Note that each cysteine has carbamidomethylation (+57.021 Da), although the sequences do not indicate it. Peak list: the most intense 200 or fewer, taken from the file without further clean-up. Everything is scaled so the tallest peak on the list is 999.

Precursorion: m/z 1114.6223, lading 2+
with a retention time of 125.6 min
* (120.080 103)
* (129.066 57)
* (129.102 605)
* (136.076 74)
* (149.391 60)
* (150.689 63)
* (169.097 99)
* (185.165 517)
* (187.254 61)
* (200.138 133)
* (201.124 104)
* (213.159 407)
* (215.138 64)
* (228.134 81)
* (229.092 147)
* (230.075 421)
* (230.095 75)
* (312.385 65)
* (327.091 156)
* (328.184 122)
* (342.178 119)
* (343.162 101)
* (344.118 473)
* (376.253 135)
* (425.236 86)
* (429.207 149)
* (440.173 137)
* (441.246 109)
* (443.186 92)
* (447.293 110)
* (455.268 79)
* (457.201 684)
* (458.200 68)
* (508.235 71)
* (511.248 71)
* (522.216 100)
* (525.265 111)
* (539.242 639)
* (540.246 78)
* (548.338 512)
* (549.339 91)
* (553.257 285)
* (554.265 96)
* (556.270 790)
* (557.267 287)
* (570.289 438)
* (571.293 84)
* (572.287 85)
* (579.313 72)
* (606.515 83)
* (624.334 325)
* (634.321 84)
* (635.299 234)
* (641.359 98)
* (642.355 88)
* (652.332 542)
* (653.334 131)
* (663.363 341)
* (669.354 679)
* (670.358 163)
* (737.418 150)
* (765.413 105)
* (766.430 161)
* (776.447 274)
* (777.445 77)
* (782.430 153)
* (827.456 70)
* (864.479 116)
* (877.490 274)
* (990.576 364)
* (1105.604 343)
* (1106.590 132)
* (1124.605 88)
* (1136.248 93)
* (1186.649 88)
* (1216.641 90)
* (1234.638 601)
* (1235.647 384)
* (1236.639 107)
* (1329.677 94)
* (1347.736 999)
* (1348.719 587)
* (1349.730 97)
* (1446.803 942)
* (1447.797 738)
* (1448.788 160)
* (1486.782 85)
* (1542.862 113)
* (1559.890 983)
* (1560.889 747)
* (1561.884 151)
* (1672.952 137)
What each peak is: 376.253 y3 +KTK, 447.293 y4 +A, 548.338 y5 +T, 663.363 y6 +D, 776.447 y7 +L, 877.490 y8 +T, 990.576 y9 +L, 1105.604 y10 +D, 1234.638 y11 +E, 1347.736 y12 +L, 1446.803 y13 +V, 1559.890 y14 +I, 1672.952 y15 +I, 213.159 b2 +VI, 328.184 b3 +D, 556.270 b5 +NN, 669.354 b6 +I, 782.430 b7 +I, 129.102 y1-H2O, 1216.641 y11-H2O, 1542.862 y14-NH3, 539.242 b5-NH3, 652.332 b6-NH3, 765.413 b7-NH3, 864.479 b8-NH3, 1106.590 b10-NH3, 185.165 a2, 641.359 a6, 200.138 internal AK, 215.138 internal LT, 228.134 internal NI, 229.092 internal NN, 230.075 internal DN, 342.178 internal NNI, 343.162 internal IDN, 344.118 internal DNN, 457.201 internal IDNN, 458.200 internal IDNN M+1, 540.246 b5-NH3 M+1, 549.339 y5 M+1, 653.334 b6-NH3 M+1, 670.358 b6 M+1, 777.445 y7 M+1, 1235.647 y11 M+1, 1447.797 y13 M+1, 1448.788 y13 M+2, 1560.889 y14 M+1, 1561.884 y14 M+2
Putative peptide: VIDNNIIVLEDLTLDTAKTK
Match confidence: very high, 99%
Molecular formula: C98H170N24O34
Theoretical neutral mass: 2227.2311 Da
Precursor error: -0.5 ppm
Explained intensity: 74%
Bond coverage: 15 of 19
Protein's organism: Bacillus subtilis

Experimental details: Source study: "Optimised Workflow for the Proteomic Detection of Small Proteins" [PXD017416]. The sample material stems from Bacillus subtilis subsp. subtilis str. 168. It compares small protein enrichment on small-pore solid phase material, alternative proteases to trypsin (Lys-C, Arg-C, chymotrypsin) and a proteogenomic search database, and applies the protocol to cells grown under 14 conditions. Conditions of this sample: strain: 168 trp+; material: cells (intracellular proteins); extract: Lys-C digest; method: Q Exactive, HCD. Proteins were cut into peptides with trypsin. Fragmentation | HCD.